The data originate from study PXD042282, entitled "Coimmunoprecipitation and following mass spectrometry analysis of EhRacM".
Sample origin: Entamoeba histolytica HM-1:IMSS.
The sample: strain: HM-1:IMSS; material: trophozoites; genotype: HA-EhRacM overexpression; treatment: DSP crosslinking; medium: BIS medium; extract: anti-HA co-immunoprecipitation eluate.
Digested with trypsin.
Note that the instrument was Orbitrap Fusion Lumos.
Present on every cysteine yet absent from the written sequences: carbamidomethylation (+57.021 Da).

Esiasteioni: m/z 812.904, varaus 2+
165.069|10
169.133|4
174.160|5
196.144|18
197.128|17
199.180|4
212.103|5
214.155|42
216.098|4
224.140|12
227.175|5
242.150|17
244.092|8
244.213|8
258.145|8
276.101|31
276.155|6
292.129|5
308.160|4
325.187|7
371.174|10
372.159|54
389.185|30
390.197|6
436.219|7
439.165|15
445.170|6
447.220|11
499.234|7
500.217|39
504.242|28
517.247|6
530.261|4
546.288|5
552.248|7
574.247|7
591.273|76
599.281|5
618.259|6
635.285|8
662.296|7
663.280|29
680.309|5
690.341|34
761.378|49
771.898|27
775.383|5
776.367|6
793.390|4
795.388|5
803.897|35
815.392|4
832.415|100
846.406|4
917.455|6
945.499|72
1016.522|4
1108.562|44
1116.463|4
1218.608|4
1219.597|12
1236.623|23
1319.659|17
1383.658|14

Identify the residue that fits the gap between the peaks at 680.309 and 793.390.
The spacing of 113.081 matches leucine or isoleucine (L/I), whose residue mass is 113.084.

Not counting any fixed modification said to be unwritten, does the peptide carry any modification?
Yes (oxidation on M3).

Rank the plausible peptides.
QIM(ox)QYIAAVSGGNEK
Certainty: firm

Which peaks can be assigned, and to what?
214.155: a2 | 216.098: int(NE-CO) | 224.140: b2-H2O | 242.150: b2 | 244.092: int(NE) | 258.145: y2-H2O | 276.101: int(M(ox)Q) | 276.155: y2 | 292.129: int(QY) | 325.187: b3-CH4SO | 371.174: b3-H2O | 372.159: b3-NH3 | 389.185: b3 | 390.197: y3 | 439.165: int(M(ox)QY) | 447.220: y4 | 499.234: b4-H2O | 500.217: b4-NH3 | 504.242: y5 | 517.247: b4 | 552.248: int(IM(ox)QY) | 574.247: y6-NH3 | 591.273: y6 | 662.296: b5-H2O | 663.280: b5-NH3 | 680.309: b5 | 690.341: y7 | 761.378: y8 | 775.383: b6-H2O | 776.367: b6-NH3 | 793.390: b6 | 803.897: prec-H2O 2+ | 815.392: y9-NH3 | 832.415: y9 | 917.455: b8-H2O | 945.499: y10 | 1016.522: b9-H2O | 1108.562: y11 | 1218.608: y12-H2O | 1219.597: y12-NH3 | 1236.623: y12 | 1319.659: y13-CH4SO | 1383.658: y13

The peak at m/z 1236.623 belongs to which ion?
At m/z 1236.623 the ion is y12, which denotes the last 12 residues (QYIAAVSGGNEK), charge 1+.

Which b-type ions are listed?
b2, b3, b4, b5 and b6.

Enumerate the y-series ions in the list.
y2, y3, y4, y5, y6, y7, y8, y9, y10, y11, y12 and y13.